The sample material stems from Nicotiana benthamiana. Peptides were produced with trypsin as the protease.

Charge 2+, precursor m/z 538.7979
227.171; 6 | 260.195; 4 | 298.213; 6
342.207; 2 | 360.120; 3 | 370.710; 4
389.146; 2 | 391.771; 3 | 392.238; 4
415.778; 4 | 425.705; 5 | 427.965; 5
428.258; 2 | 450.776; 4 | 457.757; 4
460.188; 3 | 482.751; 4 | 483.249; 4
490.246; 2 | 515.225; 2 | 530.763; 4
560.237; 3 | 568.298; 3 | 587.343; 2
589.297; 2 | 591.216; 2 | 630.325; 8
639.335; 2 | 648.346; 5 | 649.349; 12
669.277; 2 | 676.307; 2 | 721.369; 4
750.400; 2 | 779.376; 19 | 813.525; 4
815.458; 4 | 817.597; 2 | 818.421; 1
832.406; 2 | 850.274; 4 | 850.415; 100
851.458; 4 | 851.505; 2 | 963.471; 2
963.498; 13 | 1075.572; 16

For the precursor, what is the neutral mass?
That works out to 1075.581 Da: (m/z − 1.00728) × 2.

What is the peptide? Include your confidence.
LLAMEQMLK
Confidence: 99%
Not ruled out: none in contention

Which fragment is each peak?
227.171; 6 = b2 | 260.195; 4 = y2 | 298.213; 6 = b3
342.207; 2 = unknown | 360.120; 3 = unknown | 370.710; 4 = unknown
389.146; 2 = int MEQ | 391.771; 3 = unknown | 392.238; 4 = unknown
415.778; 4 = unknown | 425.705; 5 = y7^2+ | 427.965; 5 = unknown
428.258; 2 = unknown | 450.776; 4 = unknown | 457.757; 4 = unknown
460.188; 3 = int AMEQ | 482.751; 4 = unknown | 483.249; 4 = unknown
490.246; 2 = unknown | 515.225; 2 = unknown | 530.763; 4 = unknown
560.237; 3 = unknown | 568.298; 3 = unknown | 587.343; 2 = unknown
589.297; 2 = unknown | 591.216; 2 = unknown | 630.325; 8 = y5-18
639.335; 2 = unknown | 648.346; 5 = y5 | 649.349; 12 = unknown
669.277; 2 = unknown | 676.307; 2 = unknown | 721.369; 4 = unknown
750.400; 2 = unknown | 779.376; 19 = y6 | 813.525; 4 = unknown
815.458; 4 = unknown | 817.597; 2 = unknown | 818.421; 1 = unknown
832.406; 2 = y7-18 | 850.274; 4 = unknown | 850.415; 100 = y7
851.458; 4 = unknown | 851.505; 2 = unknown | 963.471; 2 = unknown
963.498; 13 = y8 | 1075.572; 16 = unknown

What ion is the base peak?
The m/z 850.415 peak is y7, meaning the last 7 residues (AMEQMLK), charge 1+.